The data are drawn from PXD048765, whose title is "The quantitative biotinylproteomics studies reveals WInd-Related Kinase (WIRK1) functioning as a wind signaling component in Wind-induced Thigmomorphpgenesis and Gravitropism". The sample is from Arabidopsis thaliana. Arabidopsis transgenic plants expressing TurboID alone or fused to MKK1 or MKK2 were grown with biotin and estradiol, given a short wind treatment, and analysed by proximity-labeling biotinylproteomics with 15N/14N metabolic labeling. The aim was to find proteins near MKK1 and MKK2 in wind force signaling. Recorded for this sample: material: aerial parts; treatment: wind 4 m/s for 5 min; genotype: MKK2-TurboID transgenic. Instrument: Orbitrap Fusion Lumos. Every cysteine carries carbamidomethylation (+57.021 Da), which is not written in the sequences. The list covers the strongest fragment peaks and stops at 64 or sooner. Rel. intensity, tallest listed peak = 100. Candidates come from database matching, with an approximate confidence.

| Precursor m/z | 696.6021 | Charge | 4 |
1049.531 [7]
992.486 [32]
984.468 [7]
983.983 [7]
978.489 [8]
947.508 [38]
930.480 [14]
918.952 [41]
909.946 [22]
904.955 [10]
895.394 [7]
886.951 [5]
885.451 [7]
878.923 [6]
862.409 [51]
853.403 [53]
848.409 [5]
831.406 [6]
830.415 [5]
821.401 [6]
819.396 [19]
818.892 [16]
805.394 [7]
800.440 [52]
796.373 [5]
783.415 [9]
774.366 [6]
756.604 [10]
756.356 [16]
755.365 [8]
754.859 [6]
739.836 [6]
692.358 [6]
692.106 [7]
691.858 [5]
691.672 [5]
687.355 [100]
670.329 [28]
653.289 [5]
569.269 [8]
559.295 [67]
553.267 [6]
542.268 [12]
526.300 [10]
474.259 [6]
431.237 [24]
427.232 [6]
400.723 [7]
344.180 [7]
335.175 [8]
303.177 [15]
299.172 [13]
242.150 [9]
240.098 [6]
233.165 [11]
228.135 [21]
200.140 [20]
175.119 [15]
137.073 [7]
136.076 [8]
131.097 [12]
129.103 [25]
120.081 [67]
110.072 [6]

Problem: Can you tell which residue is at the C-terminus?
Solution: R (arginine).

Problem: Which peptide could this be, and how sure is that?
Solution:
  NLAQVKM[Oxidation]EPQHSEQSLFLQQQQR: 99%

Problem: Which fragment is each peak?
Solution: Imm-H = 110.072, Imm-F = 120.081, y1 = 175.119, a2 = 200.140, b2 = 228.135, internal LQ = 242.150, b3 = 299.172, y2 = 303.177, y5++ = 344.180, y6++ = 400.723, b4 = 427.232, y3 = 431.237, y7++ = 474.259, b5 = 526.300, y4-NH3 = 542.268, y4 = 559.295, y5-NH3 = 670.329, y5 = 687.355, precursor-H2O++++ = 692.106, precursor-H2O++++ iso1 = 692.358, b13++ = 754.859, b13++ iso1 = 755.365, b7-H2O = 783.415, y6 = 800.440, b14++ = 818.892, b14++ iso1 = 819.396, b15-H2O++ = 853.403, b15++ = 862.409, b16-H2O++ = 909.946, b16++ = 918.952, b8 = 930.480, y7 = 947.508, b17++ = 992.486

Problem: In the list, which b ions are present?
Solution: b2, b3, b4, b5, b8, b13, b14, b15, b16 and b17.

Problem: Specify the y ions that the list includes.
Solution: y1, y2, y3, y4, y5, y6 and y7.